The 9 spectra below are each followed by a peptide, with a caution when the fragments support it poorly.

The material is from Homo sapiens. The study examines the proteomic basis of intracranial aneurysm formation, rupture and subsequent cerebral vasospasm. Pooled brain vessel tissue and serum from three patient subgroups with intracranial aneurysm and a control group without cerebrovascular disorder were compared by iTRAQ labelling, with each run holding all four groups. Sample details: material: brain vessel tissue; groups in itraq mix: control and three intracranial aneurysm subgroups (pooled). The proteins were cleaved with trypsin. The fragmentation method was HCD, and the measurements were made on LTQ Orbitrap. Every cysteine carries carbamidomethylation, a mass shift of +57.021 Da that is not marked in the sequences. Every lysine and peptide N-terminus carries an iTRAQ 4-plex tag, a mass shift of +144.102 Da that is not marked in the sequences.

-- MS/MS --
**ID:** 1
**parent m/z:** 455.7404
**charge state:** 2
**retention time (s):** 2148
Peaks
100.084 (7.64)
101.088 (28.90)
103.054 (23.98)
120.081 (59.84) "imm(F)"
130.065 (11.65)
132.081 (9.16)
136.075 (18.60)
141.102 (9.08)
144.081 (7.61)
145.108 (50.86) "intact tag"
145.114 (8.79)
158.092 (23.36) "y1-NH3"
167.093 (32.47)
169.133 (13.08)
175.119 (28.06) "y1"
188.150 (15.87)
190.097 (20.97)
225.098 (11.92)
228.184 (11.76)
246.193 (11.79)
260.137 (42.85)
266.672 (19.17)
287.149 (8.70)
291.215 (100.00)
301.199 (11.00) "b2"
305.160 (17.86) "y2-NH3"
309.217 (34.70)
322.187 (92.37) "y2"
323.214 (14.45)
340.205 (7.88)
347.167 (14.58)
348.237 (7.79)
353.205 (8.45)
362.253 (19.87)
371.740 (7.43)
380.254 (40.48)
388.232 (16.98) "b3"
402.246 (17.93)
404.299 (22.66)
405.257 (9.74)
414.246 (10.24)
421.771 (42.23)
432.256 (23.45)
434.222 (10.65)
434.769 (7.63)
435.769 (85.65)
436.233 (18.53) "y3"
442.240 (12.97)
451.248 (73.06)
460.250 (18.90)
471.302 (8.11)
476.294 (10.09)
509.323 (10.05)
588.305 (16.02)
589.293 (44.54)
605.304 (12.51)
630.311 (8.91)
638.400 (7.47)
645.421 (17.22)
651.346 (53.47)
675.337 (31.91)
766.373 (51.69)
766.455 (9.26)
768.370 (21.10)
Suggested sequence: VGSSNFR
Chance of being right: 60%
Alternatives: none

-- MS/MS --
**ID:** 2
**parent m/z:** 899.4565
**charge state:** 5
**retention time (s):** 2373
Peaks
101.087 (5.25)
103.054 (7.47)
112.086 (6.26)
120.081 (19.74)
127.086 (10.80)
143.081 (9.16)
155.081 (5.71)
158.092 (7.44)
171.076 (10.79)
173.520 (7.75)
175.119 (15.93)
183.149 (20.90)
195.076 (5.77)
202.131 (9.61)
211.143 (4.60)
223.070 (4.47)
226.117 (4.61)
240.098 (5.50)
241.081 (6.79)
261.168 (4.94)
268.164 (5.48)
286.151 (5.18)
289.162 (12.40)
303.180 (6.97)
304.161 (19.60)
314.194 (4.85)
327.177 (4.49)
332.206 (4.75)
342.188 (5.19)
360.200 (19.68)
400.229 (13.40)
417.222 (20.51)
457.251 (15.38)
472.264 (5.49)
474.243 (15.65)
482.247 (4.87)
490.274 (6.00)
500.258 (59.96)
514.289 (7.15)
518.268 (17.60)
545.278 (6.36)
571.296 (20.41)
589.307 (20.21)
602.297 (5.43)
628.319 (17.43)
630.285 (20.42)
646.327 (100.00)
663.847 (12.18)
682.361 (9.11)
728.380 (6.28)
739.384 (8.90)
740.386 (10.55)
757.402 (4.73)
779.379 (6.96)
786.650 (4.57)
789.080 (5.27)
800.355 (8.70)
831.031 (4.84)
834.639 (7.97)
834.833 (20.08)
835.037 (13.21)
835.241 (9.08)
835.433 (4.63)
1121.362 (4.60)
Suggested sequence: unknown

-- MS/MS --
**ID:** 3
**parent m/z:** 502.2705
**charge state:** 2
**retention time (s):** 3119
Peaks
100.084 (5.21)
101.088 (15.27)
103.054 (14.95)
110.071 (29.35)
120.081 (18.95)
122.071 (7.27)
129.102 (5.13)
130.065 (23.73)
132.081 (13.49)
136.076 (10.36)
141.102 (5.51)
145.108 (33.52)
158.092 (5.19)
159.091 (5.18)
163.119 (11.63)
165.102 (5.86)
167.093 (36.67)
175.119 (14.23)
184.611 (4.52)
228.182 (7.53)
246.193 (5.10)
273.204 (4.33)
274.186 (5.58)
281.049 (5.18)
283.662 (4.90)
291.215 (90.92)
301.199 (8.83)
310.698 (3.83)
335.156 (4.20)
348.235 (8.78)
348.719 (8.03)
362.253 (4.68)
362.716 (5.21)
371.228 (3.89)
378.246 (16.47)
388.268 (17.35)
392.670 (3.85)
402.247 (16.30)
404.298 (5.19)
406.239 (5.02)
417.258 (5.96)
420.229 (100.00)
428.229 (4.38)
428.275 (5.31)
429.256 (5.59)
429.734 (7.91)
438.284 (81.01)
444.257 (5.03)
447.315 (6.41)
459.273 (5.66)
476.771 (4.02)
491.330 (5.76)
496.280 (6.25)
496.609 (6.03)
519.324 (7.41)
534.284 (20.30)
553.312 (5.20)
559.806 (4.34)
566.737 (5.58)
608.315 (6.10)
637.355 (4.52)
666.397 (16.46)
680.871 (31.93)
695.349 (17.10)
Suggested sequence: unassigned

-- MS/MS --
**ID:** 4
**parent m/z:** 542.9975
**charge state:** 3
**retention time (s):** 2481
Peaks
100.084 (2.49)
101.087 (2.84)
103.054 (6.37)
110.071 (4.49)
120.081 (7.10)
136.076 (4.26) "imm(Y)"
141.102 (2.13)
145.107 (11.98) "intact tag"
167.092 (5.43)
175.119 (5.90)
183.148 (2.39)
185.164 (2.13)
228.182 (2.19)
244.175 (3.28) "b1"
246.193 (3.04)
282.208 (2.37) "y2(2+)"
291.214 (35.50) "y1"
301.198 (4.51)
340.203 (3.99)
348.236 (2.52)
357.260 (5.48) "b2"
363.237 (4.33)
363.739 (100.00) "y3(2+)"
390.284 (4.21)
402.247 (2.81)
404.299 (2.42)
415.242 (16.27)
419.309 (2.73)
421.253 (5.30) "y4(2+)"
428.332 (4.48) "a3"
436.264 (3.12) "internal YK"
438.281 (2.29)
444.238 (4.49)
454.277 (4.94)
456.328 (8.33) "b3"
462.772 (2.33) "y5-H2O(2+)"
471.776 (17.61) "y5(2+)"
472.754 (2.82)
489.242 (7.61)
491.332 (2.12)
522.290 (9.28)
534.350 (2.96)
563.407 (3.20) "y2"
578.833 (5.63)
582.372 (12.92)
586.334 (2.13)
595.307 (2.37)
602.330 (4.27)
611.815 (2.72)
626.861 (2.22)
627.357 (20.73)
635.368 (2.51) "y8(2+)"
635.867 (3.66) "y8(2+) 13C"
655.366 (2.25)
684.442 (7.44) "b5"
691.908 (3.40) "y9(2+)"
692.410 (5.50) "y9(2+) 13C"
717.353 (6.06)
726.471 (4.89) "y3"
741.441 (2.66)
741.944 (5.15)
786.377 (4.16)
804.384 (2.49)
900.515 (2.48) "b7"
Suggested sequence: VLVLDTDYKK isolated at M+1
Chance of being right: 90%
Alternatives: none

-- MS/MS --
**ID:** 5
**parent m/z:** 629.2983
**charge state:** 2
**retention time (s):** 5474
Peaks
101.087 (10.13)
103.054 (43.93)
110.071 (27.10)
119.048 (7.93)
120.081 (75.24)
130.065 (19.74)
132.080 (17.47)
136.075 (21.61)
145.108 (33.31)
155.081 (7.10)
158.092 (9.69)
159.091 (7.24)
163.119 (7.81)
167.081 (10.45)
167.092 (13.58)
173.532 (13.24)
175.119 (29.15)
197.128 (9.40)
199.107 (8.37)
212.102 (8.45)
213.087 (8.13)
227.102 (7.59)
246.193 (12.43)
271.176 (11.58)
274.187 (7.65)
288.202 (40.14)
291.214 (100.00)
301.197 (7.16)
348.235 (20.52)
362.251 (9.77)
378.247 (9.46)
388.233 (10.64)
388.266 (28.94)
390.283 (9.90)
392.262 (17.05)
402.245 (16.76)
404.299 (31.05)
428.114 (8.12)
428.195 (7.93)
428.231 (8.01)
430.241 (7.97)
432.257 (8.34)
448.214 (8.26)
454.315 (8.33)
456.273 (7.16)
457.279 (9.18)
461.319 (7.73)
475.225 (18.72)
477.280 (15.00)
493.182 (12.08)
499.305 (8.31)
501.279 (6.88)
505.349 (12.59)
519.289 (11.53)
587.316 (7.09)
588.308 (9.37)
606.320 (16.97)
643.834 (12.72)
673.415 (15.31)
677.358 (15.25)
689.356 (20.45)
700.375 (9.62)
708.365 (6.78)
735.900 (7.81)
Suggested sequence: no reliable match

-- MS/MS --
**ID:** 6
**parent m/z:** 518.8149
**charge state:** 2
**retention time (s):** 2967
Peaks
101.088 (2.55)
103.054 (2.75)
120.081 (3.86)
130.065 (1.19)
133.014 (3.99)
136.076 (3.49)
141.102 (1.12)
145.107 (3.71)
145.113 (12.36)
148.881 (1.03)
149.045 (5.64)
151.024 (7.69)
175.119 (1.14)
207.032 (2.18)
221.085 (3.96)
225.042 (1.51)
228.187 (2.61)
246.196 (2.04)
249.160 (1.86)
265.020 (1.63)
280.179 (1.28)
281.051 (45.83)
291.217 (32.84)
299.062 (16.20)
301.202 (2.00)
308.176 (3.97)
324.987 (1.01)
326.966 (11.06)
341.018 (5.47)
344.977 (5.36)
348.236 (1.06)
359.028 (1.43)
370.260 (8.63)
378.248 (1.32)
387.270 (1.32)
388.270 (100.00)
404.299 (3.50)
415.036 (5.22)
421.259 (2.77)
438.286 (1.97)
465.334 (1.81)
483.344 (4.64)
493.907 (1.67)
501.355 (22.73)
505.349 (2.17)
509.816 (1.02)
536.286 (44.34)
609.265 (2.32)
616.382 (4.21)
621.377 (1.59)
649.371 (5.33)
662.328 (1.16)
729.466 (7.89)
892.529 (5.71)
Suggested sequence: no reliable match

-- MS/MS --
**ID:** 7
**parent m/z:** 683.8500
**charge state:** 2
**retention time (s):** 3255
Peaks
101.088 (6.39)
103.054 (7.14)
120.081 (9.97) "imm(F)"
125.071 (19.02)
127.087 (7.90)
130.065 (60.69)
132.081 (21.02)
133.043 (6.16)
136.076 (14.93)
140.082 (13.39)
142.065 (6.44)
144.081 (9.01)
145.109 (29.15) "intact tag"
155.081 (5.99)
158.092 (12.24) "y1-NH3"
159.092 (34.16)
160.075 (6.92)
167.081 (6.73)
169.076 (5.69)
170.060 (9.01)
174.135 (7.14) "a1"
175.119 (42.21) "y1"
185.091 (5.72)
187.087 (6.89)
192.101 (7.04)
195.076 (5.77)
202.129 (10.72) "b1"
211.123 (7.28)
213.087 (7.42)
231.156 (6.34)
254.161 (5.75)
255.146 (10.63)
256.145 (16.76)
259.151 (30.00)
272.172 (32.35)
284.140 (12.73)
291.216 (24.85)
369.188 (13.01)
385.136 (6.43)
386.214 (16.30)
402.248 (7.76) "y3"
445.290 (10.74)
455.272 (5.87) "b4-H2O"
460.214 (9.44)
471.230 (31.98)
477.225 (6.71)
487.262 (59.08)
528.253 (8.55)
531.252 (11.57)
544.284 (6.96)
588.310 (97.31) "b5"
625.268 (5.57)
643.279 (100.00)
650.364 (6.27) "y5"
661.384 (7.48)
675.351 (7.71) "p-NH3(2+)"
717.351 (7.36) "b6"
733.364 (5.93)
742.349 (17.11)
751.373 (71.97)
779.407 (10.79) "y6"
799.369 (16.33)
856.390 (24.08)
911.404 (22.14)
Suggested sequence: GIGTDEFTLNR
Chance of being right: 50%
Alternatives: none

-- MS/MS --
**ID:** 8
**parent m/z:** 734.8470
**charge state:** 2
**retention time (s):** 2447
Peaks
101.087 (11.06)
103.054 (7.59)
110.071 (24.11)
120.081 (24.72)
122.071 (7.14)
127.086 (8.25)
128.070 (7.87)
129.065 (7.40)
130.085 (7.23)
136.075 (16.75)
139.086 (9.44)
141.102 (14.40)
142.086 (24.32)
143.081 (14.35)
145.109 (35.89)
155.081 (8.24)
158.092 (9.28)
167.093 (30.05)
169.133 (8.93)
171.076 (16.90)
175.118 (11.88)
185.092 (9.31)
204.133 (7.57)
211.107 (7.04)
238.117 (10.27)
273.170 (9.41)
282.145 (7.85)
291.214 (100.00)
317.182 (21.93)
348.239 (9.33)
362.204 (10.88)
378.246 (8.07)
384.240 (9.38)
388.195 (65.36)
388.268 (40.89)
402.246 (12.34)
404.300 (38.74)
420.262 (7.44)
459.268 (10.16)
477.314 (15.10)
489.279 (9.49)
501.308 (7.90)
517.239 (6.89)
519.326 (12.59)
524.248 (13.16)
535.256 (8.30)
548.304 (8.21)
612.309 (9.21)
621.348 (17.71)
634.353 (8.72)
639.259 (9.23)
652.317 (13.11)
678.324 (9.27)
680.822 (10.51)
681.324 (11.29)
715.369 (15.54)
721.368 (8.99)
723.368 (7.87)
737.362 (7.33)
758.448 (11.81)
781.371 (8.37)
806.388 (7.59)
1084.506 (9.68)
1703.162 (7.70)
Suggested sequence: unassigned

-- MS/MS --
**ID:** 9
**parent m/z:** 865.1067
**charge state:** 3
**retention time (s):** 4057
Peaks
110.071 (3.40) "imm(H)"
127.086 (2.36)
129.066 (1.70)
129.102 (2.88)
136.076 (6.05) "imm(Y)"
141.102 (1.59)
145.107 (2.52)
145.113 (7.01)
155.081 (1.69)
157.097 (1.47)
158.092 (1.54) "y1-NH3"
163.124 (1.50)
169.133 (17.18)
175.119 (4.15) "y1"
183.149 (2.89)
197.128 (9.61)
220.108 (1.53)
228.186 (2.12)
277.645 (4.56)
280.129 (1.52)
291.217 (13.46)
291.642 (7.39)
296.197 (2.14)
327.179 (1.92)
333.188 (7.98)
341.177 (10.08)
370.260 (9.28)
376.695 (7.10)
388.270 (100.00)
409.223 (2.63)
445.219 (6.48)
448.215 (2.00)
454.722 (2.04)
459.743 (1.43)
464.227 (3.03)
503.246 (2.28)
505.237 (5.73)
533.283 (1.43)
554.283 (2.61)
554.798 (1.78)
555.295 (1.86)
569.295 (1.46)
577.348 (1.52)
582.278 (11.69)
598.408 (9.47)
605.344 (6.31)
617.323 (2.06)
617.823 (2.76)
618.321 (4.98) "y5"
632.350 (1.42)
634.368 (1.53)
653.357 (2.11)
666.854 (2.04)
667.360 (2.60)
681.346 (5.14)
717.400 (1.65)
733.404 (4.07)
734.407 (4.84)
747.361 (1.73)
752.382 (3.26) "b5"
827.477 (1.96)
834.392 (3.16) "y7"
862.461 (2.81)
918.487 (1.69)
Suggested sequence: YQTSQERVVDKHESVEQSR
Chance of being right: 60%
Alternatives: none